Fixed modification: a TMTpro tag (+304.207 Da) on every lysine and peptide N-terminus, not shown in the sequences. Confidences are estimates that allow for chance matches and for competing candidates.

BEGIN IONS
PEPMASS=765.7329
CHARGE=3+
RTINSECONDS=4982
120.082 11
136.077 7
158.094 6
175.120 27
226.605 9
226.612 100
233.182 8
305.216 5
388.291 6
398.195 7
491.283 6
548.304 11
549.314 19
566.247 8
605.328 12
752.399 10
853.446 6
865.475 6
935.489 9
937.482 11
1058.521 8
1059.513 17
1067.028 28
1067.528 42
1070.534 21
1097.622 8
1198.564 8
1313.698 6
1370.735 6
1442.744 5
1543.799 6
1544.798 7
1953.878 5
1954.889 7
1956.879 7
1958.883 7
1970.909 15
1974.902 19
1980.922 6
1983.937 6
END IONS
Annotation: Imm-F at 120.08 | y1-NH3 at 158.09 | y1 at 175.12 | tag ion at 305.22 | b2 at 491.28 | y6(2+) at 549.31 | y4 at 566.25 | b3 at 605.33 | b4 at 752.40 | b5 at 853.45 | b10(2+) at 865.48 | y6 at 1097.62 | b8 at 1198.56 | y8 at 1313.70 | y9 at 1442.74 | y10 at 1543.80 | y10 iso1 at 1544.80
Candidates, best first:
* GENFTETDVKMMER [0.99]
Error: +10.3 ppm
Explained intensity: 30%
Backbone bonds with an ion: 8 of 13
Observed mass: 2294.177 Da

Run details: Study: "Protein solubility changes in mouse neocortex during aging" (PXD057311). Origin (species): Mus musculus. The sample: run type: fraction series; material: neocortex; fraction: basic pH fraction 54. The enzyme used for digestion was trypsin. MS2 spectra: HCD, acquired on Orbitrap Exploris 480.